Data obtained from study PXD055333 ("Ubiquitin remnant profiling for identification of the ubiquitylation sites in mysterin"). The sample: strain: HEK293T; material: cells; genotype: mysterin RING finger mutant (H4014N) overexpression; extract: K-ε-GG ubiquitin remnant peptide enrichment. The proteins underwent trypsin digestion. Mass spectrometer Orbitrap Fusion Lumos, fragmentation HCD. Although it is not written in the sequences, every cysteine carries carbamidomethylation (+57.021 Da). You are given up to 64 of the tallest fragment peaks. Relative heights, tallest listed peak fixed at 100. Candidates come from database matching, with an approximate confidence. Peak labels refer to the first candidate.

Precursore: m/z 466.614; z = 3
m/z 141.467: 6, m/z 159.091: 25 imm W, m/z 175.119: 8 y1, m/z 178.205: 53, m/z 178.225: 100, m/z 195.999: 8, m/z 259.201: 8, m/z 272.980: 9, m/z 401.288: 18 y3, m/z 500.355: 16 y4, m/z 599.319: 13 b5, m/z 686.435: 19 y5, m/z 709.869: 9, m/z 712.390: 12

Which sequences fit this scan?
* GK(+114.04)LDALWVLLR, 99%